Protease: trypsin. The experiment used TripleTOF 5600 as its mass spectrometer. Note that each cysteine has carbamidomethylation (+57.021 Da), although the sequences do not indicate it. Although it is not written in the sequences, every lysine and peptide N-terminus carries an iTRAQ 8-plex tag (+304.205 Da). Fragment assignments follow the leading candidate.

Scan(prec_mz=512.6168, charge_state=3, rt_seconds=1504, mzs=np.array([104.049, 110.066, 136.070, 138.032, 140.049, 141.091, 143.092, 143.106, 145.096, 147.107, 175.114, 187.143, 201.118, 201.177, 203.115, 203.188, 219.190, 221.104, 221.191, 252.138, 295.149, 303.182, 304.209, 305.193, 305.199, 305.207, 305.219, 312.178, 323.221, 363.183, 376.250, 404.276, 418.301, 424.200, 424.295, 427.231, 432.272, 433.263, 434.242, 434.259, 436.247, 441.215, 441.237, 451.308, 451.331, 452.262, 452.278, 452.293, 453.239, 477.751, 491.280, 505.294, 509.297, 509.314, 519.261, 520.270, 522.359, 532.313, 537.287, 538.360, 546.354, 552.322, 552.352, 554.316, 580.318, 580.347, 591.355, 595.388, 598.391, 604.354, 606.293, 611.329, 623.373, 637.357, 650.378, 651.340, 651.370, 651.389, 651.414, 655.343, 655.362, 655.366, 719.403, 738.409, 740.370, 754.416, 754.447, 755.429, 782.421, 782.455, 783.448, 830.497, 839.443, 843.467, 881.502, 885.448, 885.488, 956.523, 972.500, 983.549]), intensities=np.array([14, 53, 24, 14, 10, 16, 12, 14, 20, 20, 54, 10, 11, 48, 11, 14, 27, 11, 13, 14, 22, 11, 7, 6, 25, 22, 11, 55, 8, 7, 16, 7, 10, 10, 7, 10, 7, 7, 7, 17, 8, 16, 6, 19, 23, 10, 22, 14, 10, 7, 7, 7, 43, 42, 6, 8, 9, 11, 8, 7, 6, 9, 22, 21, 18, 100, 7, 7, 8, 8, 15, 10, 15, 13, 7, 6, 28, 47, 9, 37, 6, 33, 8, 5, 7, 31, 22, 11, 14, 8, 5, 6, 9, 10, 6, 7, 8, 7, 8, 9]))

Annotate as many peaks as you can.
y2+ +HR = 312.18 | y3+ +E = 441.22 | y5+ +TL = 655.34 | y6+ +V = 754.42 | y7+ +M = 885.45 | b1+ +F = 452.28 | b2+ +G = 509.30 | b3+ +A = 580.35 | b4+ +A = 651.37 | b5+ +M = 782.42 | b6+ +V = 881.50 | y2-NH3+ = 295.15 | y3-NH3+ = 424.20 | y4-NH3+ = 537.29 | b2-H2O+ = 491.28 | a3+ = 552.35

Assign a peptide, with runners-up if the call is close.
1. FGAAMVTLEHR: 0.99

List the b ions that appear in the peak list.
b1, b2, b3, b4, b5 and b6.

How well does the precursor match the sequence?
Expected m/z 512.6150; deviation +3.4 ppm.